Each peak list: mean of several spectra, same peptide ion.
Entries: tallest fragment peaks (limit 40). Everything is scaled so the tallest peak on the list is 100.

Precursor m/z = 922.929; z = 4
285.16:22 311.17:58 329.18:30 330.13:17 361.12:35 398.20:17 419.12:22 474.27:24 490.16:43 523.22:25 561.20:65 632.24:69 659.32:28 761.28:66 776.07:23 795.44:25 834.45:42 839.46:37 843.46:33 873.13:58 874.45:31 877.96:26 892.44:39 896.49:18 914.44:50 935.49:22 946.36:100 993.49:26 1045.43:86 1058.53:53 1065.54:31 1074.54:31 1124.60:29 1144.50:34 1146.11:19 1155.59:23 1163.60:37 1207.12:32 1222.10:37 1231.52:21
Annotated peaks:
361.12: b3 +AC[Carbamidomethyl]E
490.16: b4 +E
561.20: b5 +A
632.24: b6 +A
761.28: b7 +E
946.36: b9 +GQ
1045.43: b10 +V
1144.50: b11 +V
1231.52: b12 +S
285.16: int GQV
311.17: int KEA-H2O
329.18: int KEA
330.13: int EEA
419.12: int C[Carbamidomethyl]EE
Proposed peptides:
#1 AC[Carbamidomethyl]EEAAEGQVVSPVN[Deamidated]FN[Deamidated]S[Phospho]PGQVVIAGHKEAVERAG: fair, 80%
#2 AC[Carbamidomethyl]EEAAEGQVVS[Phospho]PVN[Deamidated]FN[Deamidated]SPGQVVIAGHKEAVERAG: speculative, 10%
Source protein: Malonyl CoA-acyl carrier protein transacylase (fabD, P0AAI9)
Residues: 146-180
Species: Escherichia coli

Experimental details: Sample organism: Escherichia coli. Peptides were fragmented with HCD.